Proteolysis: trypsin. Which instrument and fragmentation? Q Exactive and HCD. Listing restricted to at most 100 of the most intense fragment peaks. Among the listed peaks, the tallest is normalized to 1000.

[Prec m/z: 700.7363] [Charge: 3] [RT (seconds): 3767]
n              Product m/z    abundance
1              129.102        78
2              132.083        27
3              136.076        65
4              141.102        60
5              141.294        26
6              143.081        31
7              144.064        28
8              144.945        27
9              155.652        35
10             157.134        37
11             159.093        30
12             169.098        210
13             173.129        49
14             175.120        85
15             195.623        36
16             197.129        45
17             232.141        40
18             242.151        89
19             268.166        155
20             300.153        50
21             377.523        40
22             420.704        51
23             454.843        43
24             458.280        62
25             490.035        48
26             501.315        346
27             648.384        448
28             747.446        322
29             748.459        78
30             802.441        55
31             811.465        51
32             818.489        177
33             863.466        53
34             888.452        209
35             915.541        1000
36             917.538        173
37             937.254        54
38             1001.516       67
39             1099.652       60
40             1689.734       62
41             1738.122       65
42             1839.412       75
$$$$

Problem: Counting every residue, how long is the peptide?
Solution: 21 residues.

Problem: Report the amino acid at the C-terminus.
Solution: It is arginine (R).

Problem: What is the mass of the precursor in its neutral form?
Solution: Multiplying (m/z − 1.00728) by 3 gives a neutral mass of 2099.187 Da.

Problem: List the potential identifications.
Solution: AAVFDLDGVLALPAVFGVLGR [0.99]

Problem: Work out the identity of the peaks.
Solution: 141.10 PA-CO internal | 143.08 b(2) | 169.10 PA internal | 175.12 y(1) | 232.14 y(2) | 242.15 b(3) | 268.17 PAV internal | 458.28 y(9)++ | 501.32 y(5) | 648.38 y(6) | 747.45 y(7) | 818.49 y(8) | 888.45 b(9) | 915.54 y(9) | 1001.52 b(10) | 1099.65 y(11)

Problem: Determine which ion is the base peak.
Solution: What appears at m/z 915.541 is y(9), namely the last 9 residues (PAVFGVLGR), charge 1+.

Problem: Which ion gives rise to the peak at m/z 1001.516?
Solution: Identity of m/z 1001.516: b(10) - the first 10 residues (AAVFDLDGVL), charge 1+.

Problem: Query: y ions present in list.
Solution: y1, y2, y5, y6, y7, y8, y9 and y11.

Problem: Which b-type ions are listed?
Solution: b2, b3, b9 and b10.